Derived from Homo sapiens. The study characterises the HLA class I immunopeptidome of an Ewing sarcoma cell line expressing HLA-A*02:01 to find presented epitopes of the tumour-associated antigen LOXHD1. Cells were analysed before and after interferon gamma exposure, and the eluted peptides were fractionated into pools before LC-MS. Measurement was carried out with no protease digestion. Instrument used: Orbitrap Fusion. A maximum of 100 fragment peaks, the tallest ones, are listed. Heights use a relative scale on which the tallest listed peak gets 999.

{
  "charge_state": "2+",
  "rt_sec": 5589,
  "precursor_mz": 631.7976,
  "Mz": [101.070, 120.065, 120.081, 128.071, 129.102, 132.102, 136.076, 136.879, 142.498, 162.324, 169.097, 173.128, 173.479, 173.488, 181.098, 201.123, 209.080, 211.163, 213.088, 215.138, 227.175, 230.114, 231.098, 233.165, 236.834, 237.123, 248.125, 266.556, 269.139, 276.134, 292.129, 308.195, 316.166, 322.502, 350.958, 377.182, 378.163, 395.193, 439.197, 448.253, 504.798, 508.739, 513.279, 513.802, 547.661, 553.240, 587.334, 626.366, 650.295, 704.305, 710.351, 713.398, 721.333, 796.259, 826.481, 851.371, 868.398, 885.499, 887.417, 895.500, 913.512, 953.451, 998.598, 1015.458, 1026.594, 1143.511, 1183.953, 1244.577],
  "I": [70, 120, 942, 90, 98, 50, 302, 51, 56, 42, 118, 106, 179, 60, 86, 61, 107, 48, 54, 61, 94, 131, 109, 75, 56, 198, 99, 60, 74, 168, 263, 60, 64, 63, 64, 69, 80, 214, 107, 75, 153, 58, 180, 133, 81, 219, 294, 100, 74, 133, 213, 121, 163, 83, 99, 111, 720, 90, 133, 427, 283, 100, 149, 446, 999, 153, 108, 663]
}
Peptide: YQFNPAFFQT
Probability correct: 99%
Modified residues: none; Calculated mass: 1261.5768 Da; Mass error: +3.1 ppm; Share of listed intensity explained: 45%; Backbone bonds with an ion: 8 of 9; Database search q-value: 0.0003; Source protein: Eukaryotic translation initiation factor 3 subunit K (EIF3K, Q9UBQ5); Residues: 54-63; Taxon: Homo sapiens; Measured neutral mass: 1261.581 Da; Order not shown by the fragments: Y1-Q2
Marked peaks: 120.065: y1 | 248.125: y2 | 395.193: y3 | 710.351: y6 | 292.129: b2 | 439.197: b3 | 553.240: b4 | 650.295: b5 | 721.333: b6 | 868.398: b7 | 1015.458: b8 | 230.114: y2-H2O | 231.098: y2-NH3 | 377.182: y3-H2O | 378.163: y3-NH3 | 953.451: y8-H2O | 704.305: b6-NH3 | 851.371: b7-NH3 | 169.097: internal-PA | 276.134: internal-QF | 316.166: internal-PAF | 101.070: immonium Q | 120.081: immonium F | 136.076: immonium Y